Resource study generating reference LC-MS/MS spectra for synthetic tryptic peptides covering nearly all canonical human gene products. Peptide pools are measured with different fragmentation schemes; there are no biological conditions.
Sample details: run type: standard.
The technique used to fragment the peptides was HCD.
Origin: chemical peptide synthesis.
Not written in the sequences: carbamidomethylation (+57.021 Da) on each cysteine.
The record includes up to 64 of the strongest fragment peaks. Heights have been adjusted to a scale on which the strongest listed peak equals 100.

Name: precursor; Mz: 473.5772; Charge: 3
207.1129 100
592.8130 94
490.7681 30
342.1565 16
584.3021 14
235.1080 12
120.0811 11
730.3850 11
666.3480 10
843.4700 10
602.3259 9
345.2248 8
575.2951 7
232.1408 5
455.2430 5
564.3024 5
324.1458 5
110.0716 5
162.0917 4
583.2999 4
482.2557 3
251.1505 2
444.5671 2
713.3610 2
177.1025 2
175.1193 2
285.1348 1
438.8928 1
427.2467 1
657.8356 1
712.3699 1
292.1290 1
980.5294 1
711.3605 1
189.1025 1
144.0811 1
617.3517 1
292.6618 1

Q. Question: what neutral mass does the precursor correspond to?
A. Using (m/z − 1.00728) × 3, the mass is 1417.710 Da.

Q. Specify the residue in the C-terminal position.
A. R, arginine.

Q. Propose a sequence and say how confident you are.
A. SFGFHLQQELGR
Estimated confidence: 99%

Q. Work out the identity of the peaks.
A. 207.1129 [a2], 592.8130 [y10^2], 490.7681 [y8^2], 342.1565 [GFH internal], 584.3021 [y10-17^2], 235.1080 [b2], 120.0811 [F immonium], 730.3850 [y6], 666.3480 [y11^2], 843.4700 [y7], 602.3259 [y5], 345.2248 [y3], 232.1408 [y2], 455.2430 [GFHL internal], 564.3024 [y9^2], 110.0716 [H immonium], 482.2557 [y8-17^2], 251.1505 [HL internal], 444.5671 [y11^3], 713.3610 [y6-17], 175.1193 [y1], 285.1348 [FH internal], 657.8356 [y11-17^2], 712.3699 [y6-18], 292.1290 [b3], 980.5294 [y8], 292.6618 [y5-18^2]